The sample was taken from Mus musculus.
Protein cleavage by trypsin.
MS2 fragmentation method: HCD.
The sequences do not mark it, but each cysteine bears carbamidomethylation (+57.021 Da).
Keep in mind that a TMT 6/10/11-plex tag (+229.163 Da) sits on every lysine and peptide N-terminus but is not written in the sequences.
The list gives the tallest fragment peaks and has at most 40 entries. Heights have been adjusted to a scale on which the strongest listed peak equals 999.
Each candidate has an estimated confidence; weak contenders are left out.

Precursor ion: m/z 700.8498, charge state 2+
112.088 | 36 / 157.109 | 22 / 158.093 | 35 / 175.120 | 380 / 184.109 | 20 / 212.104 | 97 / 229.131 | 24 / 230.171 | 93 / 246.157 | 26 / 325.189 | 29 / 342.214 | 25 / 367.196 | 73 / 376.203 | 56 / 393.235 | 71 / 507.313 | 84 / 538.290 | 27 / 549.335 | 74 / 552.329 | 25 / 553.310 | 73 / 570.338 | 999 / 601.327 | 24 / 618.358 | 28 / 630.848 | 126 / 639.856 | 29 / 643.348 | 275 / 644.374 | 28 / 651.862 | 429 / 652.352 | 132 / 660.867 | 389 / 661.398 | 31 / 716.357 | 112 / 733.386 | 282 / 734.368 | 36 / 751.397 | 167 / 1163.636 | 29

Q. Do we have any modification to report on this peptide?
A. Yes, namely phosphorylation on S3.

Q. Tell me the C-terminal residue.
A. Arginine, i.e. R.

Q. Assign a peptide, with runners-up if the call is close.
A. {"YRS[Phospho]DPNLAR": "high"}

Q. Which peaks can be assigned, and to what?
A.
Imm-R-NH3	112.088
y1-H2O	157.109
y1-NH3	158.093
y1	175.120
int. PN-CO	184.109
int. PN	212.104
y2-NH3	229.131
tag ion	230.171
y2	246.157
int. PNL	325.189
y3-NH3	342.214
b4-H3PO4++	367.196
b1	393.235
b2	549.335
y5-NH3	553.310
y5	570.338
b3-H3PO4	618.358
precursor-H3PO4++	651.862
b4-H3PO4	733.386